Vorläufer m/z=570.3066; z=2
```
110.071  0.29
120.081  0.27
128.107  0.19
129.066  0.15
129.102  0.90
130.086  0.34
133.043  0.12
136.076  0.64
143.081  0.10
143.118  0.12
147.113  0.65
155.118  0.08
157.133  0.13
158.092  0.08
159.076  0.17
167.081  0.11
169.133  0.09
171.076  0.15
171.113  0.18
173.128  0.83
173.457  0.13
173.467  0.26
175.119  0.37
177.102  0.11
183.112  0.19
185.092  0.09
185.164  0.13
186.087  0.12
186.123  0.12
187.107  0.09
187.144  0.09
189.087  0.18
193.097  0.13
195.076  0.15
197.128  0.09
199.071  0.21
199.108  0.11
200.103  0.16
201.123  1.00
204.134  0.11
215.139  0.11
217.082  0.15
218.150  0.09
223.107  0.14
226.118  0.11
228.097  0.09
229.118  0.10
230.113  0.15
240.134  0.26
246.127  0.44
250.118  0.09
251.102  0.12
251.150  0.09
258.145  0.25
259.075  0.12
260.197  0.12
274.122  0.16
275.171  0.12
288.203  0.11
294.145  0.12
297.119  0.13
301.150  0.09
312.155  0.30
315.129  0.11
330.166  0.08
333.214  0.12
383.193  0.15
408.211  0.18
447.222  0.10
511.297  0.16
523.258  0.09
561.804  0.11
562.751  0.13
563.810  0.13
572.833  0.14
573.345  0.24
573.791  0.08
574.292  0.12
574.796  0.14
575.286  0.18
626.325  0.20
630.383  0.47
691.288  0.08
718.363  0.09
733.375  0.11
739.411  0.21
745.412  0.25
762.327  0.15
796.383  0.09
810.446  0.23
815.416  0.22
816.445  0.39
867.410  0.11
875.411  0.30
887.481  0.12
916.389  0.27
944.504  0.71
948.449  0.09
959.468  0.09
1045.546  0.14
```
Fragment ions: 147.113 is y1 +K; 275.171 is y2 +Q; 511.297 is y4 +HV; 626.325 is y5 +D; 739.411 is y6 +L; 810.446 is y7 +A; 217.082 is b2 +ES; 330.166 is b3 +L; 129.102 is y1-H2O; 130.086 is y1-NH3; 258.145 is y2-NH3; 199.071 is b2-H2O; 312.155 is b3-H2O; 383.193 is b4-H2O; 189.087 is a2; 110.071 is immonium H
Call: ESLALDHVQK
Estimated probability: 99%
Molecular formula: C49H82N14O17 | Theoretical neutral mass: 1138.5982 Da | Explained intensity: 23% | Backbone bonds with an ion: 7 of 9 | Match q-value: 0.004 | Neutral mass: 1138.599 Da | Order not fixed by the main ion series: E1-S2, H7-V8

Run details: Peptides were produced with trypsin as the protease. How were the spectra acquired? On Orbitrap Fusion, using HCD.